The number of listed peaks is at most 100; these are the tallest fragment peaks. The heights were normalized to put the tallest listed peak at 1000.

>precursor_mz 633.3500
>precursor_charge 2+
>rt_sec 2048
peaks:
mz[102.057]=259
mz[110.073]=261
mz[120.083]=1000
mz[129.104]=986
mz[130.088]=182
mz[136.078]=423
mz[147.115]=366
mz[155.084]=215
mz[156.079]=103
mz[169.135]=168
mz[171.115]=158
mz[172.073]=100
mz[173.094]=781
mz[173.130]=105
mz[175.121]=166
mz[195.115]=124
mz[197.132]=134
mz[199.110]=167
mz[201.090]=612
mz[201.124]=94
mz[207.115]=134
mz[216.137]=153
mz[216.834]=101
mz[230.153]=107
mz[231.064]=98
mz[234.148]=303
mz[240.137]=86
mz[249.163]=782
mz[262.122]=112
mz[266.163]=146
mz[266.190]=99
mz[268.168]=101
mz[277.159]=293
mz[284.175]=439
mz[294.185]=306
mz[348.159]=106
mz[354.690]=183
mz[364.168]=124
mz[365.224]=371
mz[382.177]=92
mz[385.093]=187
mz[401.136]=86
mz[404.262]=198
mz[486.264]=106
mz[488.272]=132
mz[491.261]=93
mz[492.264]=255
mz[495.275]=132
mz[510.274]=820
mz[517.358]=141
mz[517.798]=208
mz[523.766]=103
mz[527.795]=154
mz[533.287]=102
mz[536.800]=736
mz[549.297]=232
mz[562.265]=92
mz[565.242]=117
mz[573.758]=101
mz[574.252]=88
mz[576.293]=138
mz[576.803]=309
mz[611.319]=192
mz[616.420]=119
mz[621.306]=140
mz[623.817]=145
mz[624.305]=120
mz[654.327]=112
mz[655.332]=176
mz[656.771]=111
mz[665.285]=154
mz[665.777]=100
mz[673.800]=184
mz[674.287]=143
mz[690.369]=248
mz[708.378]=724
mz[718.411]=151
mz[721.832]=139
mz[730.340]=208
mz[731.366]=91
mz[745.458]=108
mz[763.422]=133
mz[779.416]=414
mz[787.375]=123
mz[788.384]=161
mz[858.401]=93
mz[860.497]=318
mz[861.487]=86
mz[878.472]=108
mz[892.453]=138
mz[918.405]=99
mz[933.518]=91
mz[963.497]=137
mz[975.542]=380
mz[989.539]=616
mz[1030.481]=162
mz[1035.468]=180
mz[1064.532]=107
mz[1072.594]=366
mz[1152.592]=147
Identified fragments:
| m/z | ion |
|---|---|
| 102.057 | imm(E) |
| 136.078 | imm(Y) |
| 175.121 | y1+ |
| 249.163 | a2+ |
| 277.159 | b2+ |
| 404.262 | y3+ |
| 486.264 | y8-H2O++ |
| 495.275 | y8++ |
| 517.358 | y4+ |
| 576.803 | y9++ |
| 616.420 | y5+ |
| 745.458 | y6+ |
| 860.497 | y7+ |
| 989.539 | y8+ |
| 1152.592 | y9+ |
Interpretation: LYEDEVITKR, probability 99%
Precursor error: +15.1 ppm
Matched intensity: 18%
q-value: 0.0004
Likely co-fragmented peptide: AEFNDNKQNNGNIPPVAPTPEHK, 4+, precursor 633.57. Ions: y1+ 147.115, b2+ 201.090, y2+ 284.175, b3+ 348.159, y4+ 510.274, y5+ 611.319, y6+ 708.378, y7+ 779.416, y9+ 975.542, y10+ 1072.594

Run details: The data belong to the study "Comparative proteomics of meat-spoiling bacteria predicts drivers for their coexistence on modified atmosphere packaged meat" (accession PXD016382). Conditions of this sample: material: bacterial cells; medium: meat simulation medium; time: exponential growth phase. Cleavage enzyme: trypsin. The measurements used Q Exactive HF-X as the mass spectrometer and HCD for fragmentation.